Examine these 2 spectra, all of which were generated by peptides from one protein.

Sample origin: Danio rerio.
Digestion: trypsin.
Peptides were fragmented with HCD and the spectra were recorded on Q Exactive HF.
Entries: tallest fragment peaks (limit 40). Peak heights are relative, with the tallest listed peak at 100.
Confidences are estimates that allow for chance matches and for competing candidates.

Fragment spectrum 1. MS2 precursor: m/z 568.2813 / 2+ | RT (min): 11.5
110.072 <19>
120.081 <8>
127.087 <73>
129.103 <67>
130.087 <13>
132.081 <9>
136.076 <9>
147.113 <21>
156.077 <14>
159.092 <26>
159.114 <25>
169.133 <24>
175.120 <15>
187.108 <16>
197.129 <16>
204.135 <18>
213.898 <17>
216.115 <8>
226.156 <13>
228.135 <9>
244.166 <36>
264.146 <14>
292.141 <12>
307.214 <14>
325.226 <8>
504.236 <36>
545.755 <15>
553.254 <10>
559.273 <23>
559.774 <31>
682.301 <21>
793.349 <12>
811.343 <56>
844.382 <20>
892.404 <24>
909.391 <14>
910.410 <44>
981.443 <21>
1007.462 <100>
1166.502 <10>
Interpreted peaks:
m/z 175.120: y1
m/z 553.254: y4
m/z 682.301: y5
m/z 811.343: y6
m/z 910.410: y7
m/z 1007.462: y8
m/z 504.236: y8^2
m/z 226.156: b2
m/z 325.226: b3
m/z 892.404: y7-H2O
m/z 307.214: b3-H2O
m/z 559.273: parent-H2O^2
m/z 559.774: parent-NH3^2
m/z 169.133: internal PV-CO
m/z 197.129: internal PV
m/z 120.081: imm(F)
Best candidate: KPVEEFC[Carbamidomethyl]AR [0.99]

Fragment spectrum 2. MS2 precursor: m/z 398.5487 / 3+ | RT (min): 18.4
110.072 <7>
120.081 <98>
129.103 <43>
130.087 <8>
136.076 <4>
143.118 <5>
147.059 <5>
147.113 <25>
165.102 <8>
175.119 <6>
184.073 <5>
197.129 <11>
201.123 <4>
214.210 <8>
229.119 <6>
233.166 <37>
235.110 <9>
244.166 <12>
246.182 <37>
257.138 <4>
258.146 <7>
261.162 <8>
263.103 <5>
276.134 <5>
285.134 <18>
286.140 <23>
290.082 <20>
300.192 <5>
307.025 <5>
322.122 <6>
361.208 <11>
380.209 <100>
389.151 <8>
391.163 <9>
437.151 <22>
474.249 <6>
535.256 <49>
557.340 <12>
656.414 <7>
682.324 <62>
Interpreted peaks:
m/z 147.113: y1
m/z 244.166: y2
m/z 557.340: y5
m/z 656.414: y6
m/z 276.134: b2
m/z 391.163: b3
m/z 129.103: y1-H2O
m/z 130.087: y1-NH3
m/z 120.081: imm(F)
Best candidate: FQDFVNAKPK [0.99]

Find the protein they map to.
Rapunzel 5 (rpz5, A8KB57).

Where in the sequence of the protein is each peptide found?
FQDFVNAKPK (110-119), KPVEEFCAR (171-179).

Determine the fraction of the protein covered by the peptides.
They account for 19 of the protein's 393 residues (5%).